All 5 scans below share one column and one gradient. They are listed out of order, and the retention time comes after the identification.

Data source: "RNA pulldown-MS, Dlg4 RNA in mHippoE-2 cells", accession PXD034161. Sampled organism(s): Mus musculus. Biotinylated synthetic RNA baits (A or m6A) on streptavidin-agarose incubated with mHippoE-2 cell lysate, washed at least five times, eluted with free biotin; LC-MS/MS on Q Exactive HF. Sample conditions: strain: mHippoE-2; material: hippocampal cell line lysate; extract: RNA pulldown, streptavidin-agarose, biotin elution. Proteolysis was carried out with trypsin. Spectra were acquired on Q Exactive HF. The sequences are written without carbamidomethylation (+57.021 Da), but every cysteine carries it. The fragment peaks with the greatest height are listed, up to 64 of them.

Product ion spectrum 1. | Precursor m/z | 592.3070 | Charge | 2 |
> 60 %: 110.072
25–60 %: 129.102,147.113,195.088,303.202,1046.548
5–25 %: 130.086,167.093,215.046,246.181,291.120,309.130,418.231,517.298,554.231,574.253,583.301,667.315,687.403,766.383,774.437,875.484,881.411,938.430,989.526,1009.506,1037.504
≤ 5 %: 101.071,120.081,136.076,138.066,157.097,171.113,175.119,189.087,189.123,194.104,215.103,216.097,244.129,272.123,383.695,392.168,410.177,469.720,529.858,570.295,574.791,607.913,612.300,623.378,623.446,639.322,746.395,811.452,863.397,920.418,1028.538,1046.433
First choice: HGNTSGLVDGVK
ID confidence: 99%
Marked peaks: 110.07 is Imm-H, 195.09 is b2, 147.11 is y1, 303.20 is y3, 1046.55 is y11, 129.10 is y1-H2O, 583.30 is precursor-H2O^2, 130.09 is y1-NH3, 667.32 is b7, 989.53 is y10, 938.43 is b10, 881.41 is b9, 418.23 is y4, 875.48 is y9, 309.13 is b3, 1037.50 is b11, 291.12 is b3-H2O, 774.44 is y8, 517.30 is y5, 1009.51 is a11, 167.09 is a2, 554.23 is b6, 687.40 is y7, 766.38 is b8, 246.18 is y2, 639.32 is a7, 392.17 is b4-H2O, 410.18 is b4, 920.42 is b10-H2O, 215.10 is VD internal, 1028.54 is y11-H2O, 863.40 is b9-H2O, 469.72 is b10^2, 157.10 is GV internal, 171.11 is GL internal, 216.10 is NT internal, 383.70 is b8^2, 272.12 is VDG internal, 189.09 is TS internal
Elution time: 31.6 minutes

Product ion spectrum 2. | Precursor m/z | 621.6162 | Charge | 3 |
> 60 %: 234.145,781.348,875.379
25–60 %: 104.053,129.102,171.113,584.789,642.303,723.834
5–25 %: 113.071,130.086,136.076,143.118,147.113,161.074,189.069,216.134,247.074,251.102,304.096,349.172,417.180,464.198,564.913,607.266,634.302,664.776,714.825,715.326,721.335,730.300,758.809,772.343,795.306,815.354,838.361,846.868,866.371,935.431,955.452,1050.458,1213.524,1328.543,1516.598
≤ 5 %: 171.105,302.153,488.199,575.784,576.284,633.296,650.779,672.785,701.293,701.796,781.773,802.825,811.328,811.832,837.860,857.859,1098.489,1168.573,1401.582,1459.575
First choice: LGMDYDGRPHSGLDDSK
ID confidence: 99%
Marked peaks: 875.38 is y16^2, 234.15 is y2, 781.35 is y14^2, 104.05 is Imm-M, 723.83 is y13^2, 584.79 is y11^2, 129.10 is y1-H2O, 171.11 is b2, 642.30 is y12^2, 846.87 is y15^2, 349.17 is y3, 866.37 is y16-H2O^2, 147.11 is y1, 143.12 is a2, 772.34 is y14-H2O^2, 417.18 is b4, 955.45 is y9, 304.10 is GMD internal, 815.35 is b15^2, 247.07 is MD internal, 564.91 is y15^3, 130.09 is y1-NH3, 136.08 is Imm-Y, 216.13 is y2-H2O, 721.34 is y7, 464.20 is y4, 634.30 is y6, 715.33 is y13-NH3^2, 714.83 is y13-H2O^2, 189.07 is GM internal, 161.07 is GM-CO internal, 838.36 is y15-NH3^2, 837.86 is y15-H2O^2, 302.15 is b3, 576.28 is y11-H2O^2+i, 633.30 is y12-H2O^2, 1168.57 is y11, 575.78 is y11-H2O^2
Elution time: 38.1 minutes

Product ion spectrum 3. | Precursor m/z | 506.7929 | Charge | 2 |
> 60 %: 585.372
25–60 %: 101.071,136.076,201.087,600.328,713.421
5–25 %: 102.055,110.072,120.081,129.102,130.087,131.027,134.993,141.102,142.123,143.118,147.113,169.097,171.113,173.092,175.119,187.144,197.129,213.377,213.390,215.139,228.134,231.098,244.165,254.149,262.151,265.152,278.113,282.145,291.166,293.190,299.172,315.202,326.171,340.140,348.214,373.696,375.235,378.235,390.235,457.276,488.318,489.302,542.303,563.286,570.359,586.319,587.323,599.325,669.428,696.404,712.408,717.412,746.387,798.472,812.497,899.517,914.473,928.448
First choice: EAVQPLLSR
ID confidence: 99%
Marked peaks: 585.37 is y5, 101.07 is Imm-Q, 201.09 is b2, 175.12 is y1, 696.40 is y6-NH3, 348.21 is y6-H2O^2, 282.15 is b3-H2O, 173.09 is a2, 262.15 is y2, 293.19 is y5^2, 812.50 is y7, 375.24 is y3, 102.06 is a1, 488.32 is y4
Probable co-eluting peptide: GLQLGPAAAGR [z=2] - 171.11 is b2, 299.17 is b3, 542.30 is y6, 599.33 is y7, 712.41 is y8
Elution time: 44.1 minutes

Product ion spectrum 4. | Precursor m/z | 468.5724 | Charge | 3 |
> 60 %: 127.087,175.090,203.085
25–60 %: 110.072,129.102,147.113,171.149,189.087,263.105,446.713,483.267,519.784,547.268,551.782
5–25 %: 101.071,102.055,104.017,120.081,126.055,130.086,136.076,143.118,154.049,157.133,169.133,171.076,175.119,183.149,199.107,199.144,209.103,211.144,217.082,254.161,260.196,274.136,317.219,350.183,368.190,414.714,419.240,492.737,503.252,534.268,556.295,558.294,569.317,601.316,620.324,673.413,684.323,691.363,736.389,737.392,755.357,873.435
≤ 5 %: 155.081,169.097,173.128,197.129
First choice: AMVPLHAHPAGM[Oxidation]R
ID confidence: 99%
Marked peaks: 203.09 is b2, 175.09 is a2, 110.07 is Imm-H, 446.71 is y8^2, 519.78 is y10-CH4SO^2, 551.78 is y10^2, 547.27 is y5, 483.27 is y5-CH4SO, 620.32 is y6-CH4SO, 175.12 is y1, 414.71 is y8-CH4SO^2, 503.25 is y9^2, 274.14 is y5^2, 755.36 is y7, 368.19 is y10^3, 684.32 is y6, 691.36 is y7-CH4SO, 569.32 is y11-CH4SO^2, 601.32 is y11^2, 419.24 is PLHA internal, 556.30 is PLHAH internal
Elution time: 32.7 minutes

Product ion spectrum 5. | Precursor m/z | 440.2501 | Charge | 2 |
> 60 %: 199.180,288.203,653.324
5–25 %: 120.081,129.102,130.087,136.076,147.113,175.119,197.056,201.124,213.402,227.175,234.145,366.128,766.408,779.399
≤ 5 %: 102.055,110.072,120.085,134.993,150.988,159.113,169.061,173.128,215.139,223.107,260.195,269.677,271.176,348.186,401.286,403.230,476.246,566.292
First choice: LISYDLR
ID confidence: 99%
Marked peaks: 653.32 is y5, 199.18 is a2, 288.20 is y2, 175.12 is y1, 227.18 is b2, 766.41 is y6, 201.12 is IS internal, 136.08 is Imm-Y, 366.13 is SYD internal, 403.23 is y3, 566.29 is y4, 173.13 is IS-CO internal, 271.18 is y2-NH3
Elution time: 49.0 minutes